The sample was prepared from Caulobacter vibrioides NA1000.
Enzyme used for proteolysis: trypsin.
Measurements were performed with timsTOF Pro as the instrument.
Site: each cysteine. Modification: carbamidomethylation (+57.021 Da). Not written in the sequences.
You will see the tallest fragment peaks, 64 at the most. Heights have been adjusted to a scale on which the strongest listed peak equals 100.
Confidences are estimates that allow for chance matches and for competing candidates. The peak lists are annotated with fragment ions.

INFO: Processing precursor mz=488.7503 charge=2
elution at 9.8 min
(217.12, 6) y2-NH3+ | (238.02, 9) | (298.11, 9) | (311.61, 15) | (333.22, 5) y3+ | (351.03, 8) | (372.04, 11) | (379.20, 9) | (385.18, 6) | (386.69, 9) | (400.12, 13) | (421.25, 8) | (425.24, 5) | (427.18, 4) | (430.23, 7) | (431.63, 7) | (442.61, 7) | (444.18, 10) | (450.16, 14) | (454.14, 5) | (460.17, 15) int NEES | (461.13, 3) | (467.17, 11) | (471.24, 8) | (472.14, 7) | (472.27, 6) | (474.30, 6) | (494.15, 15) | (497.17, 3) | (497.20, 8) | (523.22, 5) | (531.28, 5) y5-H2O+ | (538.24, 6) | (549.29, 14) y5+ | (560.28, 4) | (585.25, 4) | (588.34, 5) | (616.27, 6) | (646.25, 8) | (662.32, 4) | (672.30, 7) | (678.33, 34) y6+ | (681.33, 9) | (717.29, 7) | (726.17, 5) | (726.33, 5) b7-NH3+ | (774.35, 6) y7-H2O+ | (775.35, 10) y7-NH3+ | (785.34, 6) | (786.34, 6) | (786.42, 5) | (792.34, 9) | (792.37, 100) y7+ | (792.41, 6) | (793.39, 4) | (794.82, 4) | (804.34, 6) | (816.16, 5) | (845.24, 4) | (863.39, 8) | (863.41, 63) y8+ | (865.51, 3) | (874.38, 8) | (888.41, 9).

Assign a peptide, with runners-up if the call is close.
IANEESVSK
P(correct): 99%

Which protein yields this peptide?
Ribose-phosphate pyrophosphokinase (prs, B8GZV1), residues 301 to 309.

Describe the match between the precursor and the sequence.
The deviation from the calculated m/z of 488.7509 is -1.3 ppm.

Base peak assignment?
At m/z 792.37: y7+, corresponding to the last 7 residues (NEESVSK), charge 1+.